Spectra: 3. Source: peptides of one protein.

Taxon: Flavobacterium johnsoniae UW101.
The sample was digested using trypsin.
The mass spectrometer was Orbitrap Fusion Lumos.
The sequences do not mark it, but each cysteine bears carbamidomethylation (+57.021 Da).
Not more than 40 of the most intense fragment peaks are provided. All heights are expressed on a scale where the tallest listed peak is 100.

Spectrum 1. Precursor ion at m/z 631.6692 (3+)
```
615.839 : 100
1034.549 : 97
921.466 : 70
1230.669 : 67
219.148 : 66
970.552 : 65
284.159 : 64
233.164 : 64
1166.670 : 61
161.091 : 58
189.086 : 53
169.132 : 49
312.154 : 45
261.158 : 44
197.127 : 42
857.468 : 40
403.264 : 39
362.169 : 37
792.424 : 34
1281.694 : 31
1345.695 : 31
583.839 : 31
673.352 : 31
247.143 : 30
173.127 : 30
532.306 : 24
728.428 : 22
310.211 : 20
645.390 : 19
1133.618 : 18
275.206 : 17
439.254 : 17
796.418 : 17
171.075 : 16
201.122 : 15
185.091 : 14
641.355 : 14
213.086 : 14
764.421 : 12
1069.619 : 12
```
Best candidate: TSIFVDPVLEM(+15.99)IEGAKK [0.99]
Peak labels:
ion	m/z
a2	161.091
PV-CO internal	169.132
b2-H2O	171.075
SI-CO internal	173.127
DP-CO internal	185.091
b2	189.086
PV internal	197.127
SI internal	201.122
DP internal	213.086
FV-CO internal	219.148
IF-CO internal	233.164
FV internal	247.143
IF internal	261.158
y2	275.206
b3-H2O	284.159
PVL internal	310.211
VDP internal	312.154
FVD internal	362.169
y4	403.264
PVLE internal	439.254
y5	532.306
y11-CH4SO 2+	583.839
y11 2+	615.839
y12-CH4SO 2+	641.355
y6	645.390
y12 2+	673.352
y7-CH4SO	728.428
y14-CH4SO 2+	764.421
y7	792.424
y14 2+	796.418
y8-CH4SO	857.468
y8	921.466
y9-CH4SO	970.552
y9	1034.549
y10-CH4SO	1069.619
y10	1133.618
y11-CH4SO	1166.670
y11	1230.669
y12-CH4SO	1281.694
y12	1345.695

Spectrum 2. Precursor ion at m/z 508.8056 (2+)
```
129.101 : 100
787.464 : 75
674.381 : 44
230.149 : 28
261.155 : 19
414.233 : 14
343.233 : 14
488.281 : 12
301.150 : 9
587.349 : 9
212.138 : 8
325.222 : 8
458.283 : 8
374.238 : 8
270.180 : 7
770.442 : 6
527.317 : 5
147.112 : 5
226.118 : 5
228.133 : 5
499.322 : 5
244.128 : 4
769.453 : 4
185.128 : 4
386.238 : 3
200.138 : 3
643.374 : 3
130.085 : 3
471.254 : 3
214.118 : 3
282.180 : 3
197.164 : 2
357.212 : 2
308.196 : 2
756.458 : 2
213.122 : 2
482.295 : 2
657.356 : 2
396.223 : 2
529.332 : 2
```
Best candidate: TKLSVNINK [0.99]
Peak labels:
ion	m/z
y1-H2O	129.101
y1-NH3	130.085
y1	147.112
NI-CO internal	200.138
b2-H2O	212.138
b2-NH3	213.122
VN internal	214.118
NI internal	228.133
b2	230.149
y2-NH3	244.128
y2	261.155
SVN internal	301.150
b3-H2O	325.222
b3	343.233
y3-NH3	357.212
y3	374.238
LSVN internal	414.233
y8 2+	458.283
y4-NH3	471.254
y4	488.281
b5	529.332
y5	587.349
b6	643.374
y6-NH3	657.356
y6	674.381
b7	756.458
y7-H2O	769.453
y7-NH3	770.442
y7	787.464

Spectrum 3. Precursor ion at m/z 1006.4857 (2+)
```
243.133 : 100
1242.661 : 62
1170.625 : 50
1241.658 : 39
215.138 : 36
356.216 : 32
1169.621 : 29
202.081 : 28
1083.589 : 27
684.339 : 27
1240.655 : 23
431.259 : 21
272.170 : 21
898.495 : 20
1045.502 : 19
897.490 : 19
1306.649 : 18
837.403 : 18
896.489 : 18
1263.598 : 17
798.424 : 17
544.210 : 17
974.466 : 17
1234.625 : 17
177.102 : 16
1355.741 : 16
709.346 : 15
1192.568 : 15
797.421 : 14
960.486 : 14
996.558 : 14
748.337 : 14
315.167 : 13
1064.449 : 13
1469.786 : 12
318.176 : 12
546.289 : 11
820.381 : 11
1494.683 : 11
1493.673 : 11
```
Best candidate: IELYTEAFAHQYDLGNK [0.99]
Peak labels:
ion	m/z
a2	215.138
b2	243.133
y3	318.176
b3	356.216
y4	431.259
HQYD internal	544.210
y5	546.289
y6	709.346
y7-NH3	820.381
y7	837.403
y8	974.466
y9	1045.502
y10	1192.568
y11	1263.598

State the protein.
Pyridoxine 5'-phosphate synthase (pdxJ, A5FJ95).

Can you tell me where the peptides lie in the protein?
TKLSVNINK (2-10), TSIFVDPVLEMIEGAKK (128-144), IELYTEAFAHQYDLGNK (150-166).

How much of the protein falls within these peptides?
Of the 237 residues in the protein, the peptides cover 43, or 18%.